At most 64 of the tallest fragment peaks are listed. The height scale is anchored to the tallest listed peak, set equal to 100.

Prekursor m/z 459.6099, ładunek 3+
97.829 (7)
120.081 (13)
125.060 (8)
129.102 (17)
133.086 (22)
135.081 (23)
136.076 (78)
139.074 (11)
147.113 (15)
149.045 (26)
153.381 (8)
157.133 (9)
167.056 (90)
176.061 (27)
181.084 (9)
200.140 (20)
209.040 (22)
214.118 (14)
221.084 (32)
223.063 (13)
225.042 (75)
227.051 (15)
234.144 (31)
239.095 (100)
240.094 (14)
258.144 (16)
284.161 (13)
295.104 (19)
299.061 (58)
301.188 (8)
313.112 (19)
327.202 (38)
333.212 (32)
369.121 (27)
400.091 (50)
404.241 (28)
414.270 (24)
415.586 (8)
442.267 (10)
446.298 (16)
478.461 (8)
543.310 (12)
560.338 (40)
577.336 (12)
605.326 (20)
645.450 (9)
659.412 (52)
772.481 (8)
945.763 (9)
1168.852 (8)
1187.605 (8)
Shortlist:
  LASGIYIVNIVSK | very high
Modified residues: none | Calculated monoisotopic mass: 1375.8075 Da | Mass error: +0.3 ppm | Share of listed intensity explained: 34% | Bonds covered: 8 of 12 | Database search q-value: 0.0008 | Species: Flavobacterium johnsoniae
Peaks accounted for: 129.102 y1-H2O+; 136.076 imm Y; 147.113 y1+; 157.133 a2+; 234.144 y2+; 258.144 int(SGI); 327.202 int(IVN); 333.212 y3+; 414.270 a5+; 442.267 b5+; 446.298 y4+; 543.310 y5-NH3+; 560.338 y5+; 577.336 a6+; 605.326 b6+; 659.412 y6+; 772.481 y7+

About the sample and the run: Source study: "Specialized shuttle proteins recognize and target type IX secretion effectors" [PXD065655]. Material from Flavobacterium johnsoniae was analysed. Experimental condition: strain: CJ1827 (streptomycin-resistant derivative of ATCC 17061); material: cell lysate; medium: Casitone Yeast Extract (CYE); extract: anti-GFP co-immunoprecipitation after DSSO cross-linking. Digestion of the proteins employed trypsin. The mass spectrometer used for acquisition was Q Exactive Plus. Fragment peaks have been charge-reduced to 1+ wherever their charge could be determined.